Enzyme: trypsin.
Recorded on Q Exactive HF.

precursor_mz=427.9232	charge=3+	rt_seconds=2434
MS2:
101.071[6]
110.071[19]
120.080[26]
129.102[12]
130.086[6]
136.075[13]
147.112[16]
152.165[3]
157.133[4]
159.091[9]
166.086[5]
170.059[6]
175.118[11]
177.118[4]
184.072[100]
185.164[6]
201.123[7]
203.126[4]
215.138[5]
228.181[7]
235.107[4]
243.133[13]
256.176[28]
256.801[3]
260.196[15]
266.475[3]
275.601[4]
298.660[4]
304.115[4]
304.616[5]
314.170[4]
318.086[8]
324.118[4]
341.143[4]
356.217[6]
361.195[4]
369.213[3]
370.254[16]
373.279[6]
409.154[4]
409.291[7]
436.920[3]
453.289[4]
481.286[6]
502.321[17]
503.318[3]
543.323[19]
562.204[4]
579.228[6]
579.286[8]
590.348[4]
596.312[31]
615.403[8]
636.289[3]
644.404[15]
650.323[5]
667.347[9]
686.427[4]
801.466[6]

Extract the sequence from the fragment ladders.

With m/z 427.9232 and charge 3+, the precursor has a neutral mass of 1280.748 Da.

Series: y; read from: C-terminus; start: water plus a proton (19.018):
y1 147.112: +128.094 = K
y2 260.196: +113.084 = L/I
y3 373.279: +113.083 = L/I
y4 502.321: +129.042 = E
y5 615.403: +113.082 = L/I
y? 801.466: +186.063 = a gap, perhaps W, or A + D, or E + G
Spacing between the final y ion and MH+: 480.29 = a gap that this step does not resolve

Reading from the N-terminal end, the b series starts at a proton (1.007):
b2 256.176: +255.169 = a gap, perhaps R + V
b4 481.286: +225.110 = a gap, perhaps P + Q
b5 596.312: +115.026 = D
b6 667.347: +71.035 = A

Sequence with mass gaps: [255.169 Da][225.110 Da]DALELLK. Mass does not tell L from I, so L stands for either.

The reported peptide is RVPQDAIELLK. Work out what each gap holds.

255.169 Da is RV, whose residues add up to 255.170.
225.110 Da is PQ, whose residues add up to 225.111.
Whole peptide: calculated 1280.745 Da, measured 1280.748.

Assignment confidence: 99%
What each peak is:
y1	147.112
y2	260.196
y3	373.279
y4	502.321
y5	615.403
y7	801.466
b2	256.176
b3++	177.118
b4	481.286
b5	596.312
b5++	298.660
b6	667.347
y1-H2O	129.102
y1-NH3	130.086
b2-NH3++	120.080
b5-NH3	579.286
b6-NH3	650.323
a2	228.181
a4	453.289
int. AIE	314.170
int. PQD	341.143
int. IEL	356.217
imm(Q)	101.071